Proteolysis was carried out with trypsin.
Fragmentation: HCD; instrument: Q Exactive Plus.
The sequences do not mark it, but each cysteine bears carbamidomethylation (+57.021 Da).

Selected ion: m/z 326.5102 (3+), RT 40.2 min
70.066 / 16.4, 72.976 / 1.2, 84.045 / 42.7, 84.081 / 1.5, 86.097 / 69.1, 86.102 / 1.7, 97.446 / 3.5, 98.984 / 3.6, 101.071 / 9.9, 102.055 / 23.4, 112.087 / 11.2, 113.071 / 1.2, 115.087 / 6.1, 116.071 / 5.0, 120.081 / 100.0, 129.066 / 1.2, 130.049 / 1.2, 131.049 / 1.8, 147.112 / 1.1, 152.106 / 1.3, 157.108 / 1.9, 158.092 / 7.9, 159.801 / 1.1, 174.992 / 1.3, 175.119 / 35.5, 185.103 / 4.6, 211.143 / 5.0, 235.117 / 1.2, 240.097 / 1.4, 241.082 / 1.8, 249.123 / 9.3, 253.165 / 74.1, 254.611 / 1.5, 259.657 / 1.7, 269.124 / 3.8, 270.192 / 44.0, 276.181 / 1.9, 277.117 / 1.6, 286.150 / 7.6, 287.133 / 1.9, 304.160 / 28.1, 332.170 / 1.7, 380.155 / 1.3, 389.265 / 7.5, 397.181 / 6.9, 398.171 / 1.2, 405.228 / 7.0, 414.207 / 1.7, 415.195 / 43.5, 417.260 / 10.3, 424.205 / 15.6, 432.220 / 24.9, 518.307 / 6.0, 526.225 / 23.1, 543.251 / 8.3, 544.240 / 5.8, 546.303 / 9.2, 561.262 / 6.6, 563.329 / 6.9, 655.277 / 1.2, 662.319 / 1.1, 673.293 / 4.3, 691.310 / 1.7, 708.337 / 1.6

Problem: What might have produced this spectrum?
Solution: LRFEQER 99%

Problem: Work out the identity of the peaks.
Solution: imm(E-18) (84.045), imm(L/I) (86.097), imm(Q) (101.071), imm(E) (102.055), imm(R-17) (112.087), imm(F) (120.081), y_1-18 (157.108), y_1-17 (158.092), y_1 (175.119), internal FE-28 (249.123), b_2-17 (253.165), b_2 (270.192), internal FE (277.117), y_2-18 (286.150), y_2-17 (287.133), y_2 (304.160), a_3 (389.265), y_3-18 (414.207), y_3-17 (415.195), b_3 (417.260), y_6-17^2+ (424.205), y_3 (432.220), a_4 (518.307), y_4-18 (543.251), y_4-17 (544.240), b_4 (546.303), y_4 (561.262), y_5-17 (691.310), y_5 (708.337)